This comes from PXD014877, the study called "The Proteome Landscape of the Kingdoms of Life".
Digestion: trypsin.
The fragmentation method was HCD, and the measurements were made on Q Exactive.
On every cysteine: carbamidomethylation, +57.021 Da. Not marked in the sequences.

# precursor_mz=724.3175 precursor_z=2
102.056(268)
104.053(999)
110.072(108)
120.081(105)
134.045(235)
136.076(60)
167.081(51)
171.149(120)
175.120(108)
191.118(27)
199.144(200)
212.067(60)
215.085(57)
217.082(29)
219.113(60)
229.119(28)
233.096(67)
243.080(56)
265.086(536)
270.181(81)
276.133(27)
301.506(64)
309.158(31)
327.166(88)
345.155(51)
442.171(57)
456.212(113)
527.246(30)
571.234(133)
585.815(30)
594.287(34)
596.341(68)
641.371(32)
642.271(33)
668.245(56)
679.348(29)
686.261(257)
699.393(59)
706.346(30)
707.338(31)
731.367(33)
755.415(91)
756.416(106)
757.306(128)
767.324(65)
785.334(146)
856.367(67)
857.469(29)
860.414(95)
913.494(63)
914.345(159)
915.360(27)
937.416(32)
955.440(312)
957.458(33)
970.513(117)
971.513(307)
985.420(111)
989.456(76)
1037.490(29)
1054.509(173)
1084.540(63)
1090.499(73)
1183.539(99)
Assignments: immonium E at 102.056, immonium M at 104.053, y1 at 134.045, a2 at 171.149, b2 at 199.144, internal-VE at 229.119, y2 at 265.086, b3 at 270.181, internal-PTQ-H2O at 309.158, internal-PTQ at 327.166, internal-PTQE at 456.212, internal-PTQED at 571.234, b6 at 596.341, internal-PTQEDD at 686.261, b9 at 955.440, b10-NH3 at 1037.490, b10 at 1054.509, b11 at 1183.539
Putative IDs:
1) VVAPTQEDDVEMD (very high, 99%)
Calculated monoisotopic mass: 1446.6184 Da
Error: +1.4 ppm
Matched intensity: 54%
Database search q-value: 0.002
Protein: Pescadillo homolog (PES1, A0A8V0X2P8)
Taxon: Gallus gallus
Measured neutral mass: 1446.620 Da
Cleavage: one end was not made by the enzyme